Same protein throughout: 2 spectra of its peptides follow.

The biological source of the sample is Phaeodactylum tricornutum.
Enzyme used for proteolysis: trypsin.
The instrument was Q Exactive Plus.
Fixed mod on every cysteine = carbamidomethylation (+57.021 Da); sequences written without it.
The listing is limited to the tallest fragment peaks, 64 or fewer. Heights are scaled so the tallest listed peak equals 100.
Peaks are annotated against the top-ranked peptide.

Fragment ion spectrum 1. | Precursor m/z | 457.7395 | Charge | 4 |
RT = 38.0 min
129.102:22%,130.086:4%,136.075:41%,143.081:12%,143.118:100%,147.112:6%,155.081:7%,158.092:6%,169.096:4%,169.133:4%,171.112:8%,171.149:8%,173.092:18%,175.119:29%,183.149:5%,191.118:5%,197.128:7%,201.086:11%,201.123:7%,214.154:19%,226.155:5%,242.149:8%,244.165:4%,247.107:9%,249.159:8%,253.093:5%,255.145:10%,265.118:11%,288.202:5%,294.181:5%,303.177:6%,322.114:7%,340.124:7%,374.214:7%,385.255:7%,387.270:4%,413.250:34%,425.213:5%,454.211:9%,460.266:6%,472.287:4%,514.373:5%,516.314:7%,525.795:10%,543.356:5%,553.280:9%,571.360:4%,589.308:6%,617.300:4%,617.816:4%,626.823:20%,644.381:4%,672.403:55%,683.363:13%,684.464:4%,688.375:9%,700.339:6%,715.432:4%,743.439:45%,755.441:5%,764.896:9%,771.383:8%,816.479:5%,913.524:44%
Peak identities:
y1 175.119
y3 460.266
y4 589.308
y5 688.375
y6 816.479
y7 913.524
y8(2+) 525.795
y10(2+) 626.823
y11(2+) 683.363
y12(2+) 764.896
y13(3+) 553.280
b2 171.112
y1-17 158.092
y10-18(2+) 617.816
a2 143.118
internal-AE-28 173.092
internal-AE 201.086
internal-LS 201.123
internal-PK 226.155
internal-DH 253.093
internal-SDH-18 322.114
internal-SDH 340.124
Imm-Y 136.075
Suggested sequence: VAEYLSDHPKVEWVR, 99%

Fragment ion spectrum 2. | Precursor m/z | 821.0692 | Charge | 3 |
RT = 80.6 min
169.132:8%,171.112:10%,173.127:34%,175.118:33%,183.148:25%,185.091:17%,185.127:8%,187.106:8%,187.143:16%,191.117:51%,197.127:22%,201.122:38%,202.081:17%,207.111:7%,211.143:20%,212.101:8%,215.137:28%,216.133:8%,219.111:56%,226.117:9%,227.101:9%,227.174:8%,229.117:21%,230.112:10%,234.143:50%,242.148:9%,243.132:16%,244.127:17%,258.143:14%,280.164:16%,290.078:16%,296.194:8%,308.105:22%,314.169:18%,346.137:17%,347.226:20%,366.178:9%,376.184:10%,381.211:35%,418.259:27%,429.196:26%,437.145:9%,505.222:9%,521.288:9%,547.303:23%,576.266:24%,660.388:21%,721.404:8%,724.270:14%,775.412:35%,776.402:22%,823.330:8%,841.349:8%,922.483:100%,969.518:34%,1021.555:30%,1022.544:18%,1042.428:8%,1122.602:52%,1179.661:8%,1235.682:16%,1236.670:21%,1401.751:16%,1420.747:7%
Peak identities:
y2 234.143
y3 347.226
y4 418.259
y5 547.303
y6 660.388
y7 775.412
y8 922.483
y9 1021.555
y10 1122.602
y11 1235.682
b2 219.111
b3 366.178
b7 841.349
b9 1042.428
y2-18 216.133
y4-17(2+) 201.122
y13-18 1401.751
b6-18 724.270
b7-18 823.330
a2 191.117
internal-PS 185.091
internal-AI 185.127
internal-SV 187.106
internal-LT-28 187.143
internal-LT-18 197.127
internal-SN 202.081
internal-NP 212.101
internal-LT 215.137
internal-DL 229.117
internal-LE 243.132
internal-CE 290.078
internal-FC 308.105
internal-LEA 314.169
internal-FDL 376.184
internal-DLEA 429.196
internal-FCE 437.145
internal-FDLE 505.222
Suggested sequence: AFFCESVSNPSLTVFDLEAISK, 99%

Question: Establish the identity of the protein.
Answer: O-acetylhomoserine (PHATRDRAFT_50964, B7G117).

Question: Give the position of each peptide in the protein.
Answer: AFFCESVSNPSLTVFDLEAISK (157-178), VAEYLSDHPKVEWVR (317-331).

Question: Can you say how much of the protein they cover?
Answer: Residue count: 37 covered of 443 total (8%).